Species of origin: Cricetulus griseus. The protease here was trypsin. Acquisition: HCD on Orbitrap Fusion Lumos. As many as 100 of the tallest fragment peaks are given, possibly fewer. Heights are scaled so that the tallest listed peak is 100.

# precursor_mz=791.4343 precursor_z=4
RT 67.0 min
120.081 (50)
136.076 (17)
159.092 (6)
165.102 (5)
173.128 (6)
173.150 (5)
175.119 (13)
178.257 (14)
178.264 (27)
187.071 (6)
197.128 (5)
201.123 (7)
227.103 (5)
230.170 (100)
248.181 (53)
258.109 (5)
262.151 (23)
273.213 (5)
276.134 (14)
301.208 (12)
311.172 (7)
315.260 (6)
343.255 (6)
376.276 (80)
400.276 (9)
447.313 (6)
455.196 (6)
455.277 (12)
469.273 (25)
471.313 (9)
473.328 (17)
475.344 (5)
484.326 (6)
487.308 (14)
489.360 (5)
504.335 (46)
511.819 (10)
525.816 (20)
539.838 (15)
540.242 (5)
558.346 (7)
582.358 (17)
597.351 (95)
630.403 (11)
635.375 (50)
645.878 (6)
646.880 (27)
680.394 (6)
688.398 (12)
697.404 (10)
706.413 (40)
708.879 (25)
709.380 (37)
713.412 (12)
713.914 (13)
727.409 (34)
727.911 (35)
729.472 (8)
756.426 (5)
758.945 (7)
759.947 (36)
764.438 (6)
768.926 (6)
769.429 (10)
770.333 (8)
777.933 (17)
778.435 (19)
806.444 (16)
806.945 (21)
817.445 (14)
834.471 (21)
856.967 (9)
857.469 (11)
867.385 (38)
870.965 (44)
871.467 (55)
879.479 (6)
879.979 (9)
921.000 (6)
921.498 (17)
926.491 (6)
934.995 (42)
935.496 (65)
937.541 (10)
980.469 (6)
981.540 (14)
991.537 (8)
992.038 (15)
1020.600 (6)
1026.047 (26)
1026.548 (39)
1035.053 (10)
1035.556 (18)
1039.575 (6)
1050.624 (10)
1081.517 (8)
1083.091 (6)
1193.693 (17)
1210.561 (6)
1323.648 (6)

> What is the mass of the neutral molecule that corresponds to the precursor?
3161.708 Da. Working: subtract the proton mass 1.00728 from the m/z, then multiply by 4.

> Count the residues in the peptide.
It contains 22 residues.

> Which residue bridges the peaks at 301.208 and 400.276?
Here the gap is 99.068, a match for valine (V) with its residue mass of 99.068.

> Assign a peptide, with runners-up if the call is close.
(+229.16)-AVTGYK(+229.16)DPYTGEQISLFQAMQK(+229.16)
How sure: near certain

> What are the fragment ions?
376.276  y1
504.335  y2
635.375  y3
706.413  y4
834.471  y5
981.540  y6
301.208  b1
400.276  b2
558.346  b4
539.838  b6^2
1193.693  b7
597.351  b7^2
645.878  b8^2
727.409  b9^2
777.933  b10^2
806.444  b11^2
870.965  b12^2
934.995  b13^2
991.537  b14^2
1035.053  b15^2
487.308  y2-17
688.398  y4-18
817.445  y5-17
768.926  b10-18^2
1026.047  b15-18^2
1026.548  b15-17^2
1083.091  b16-17^2
273.213  a1
473.328  a3
173.128  int(VT-28)
187.071  int(GE)
201.123  int(VT)
258.109  int(EQ)
276.134  int(FQ)
120.081  imm F
136.076  imm Y
230.170  intact tag
727.911  b9^2 M+1
769.429  b10-18^2 M+1
778.435  b10^2 M+1
806.945  b11^2 M+1
871.467  b12^2 M+1
935.496  b13^2 M+1
992.038  b14^2 M+1
1035.556  b15^2 M+1

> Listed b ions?
b1, b2, b4, b6, b7, b8, b9, b10, b11, b12, b13, b14 and b15.

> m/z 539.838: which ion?
That's b6^2 at m/z 539.838, in other words the first 6 residues (AVTGYK), charge 2+.

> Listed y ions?
y1, y2, y3, y4, y5 and y6.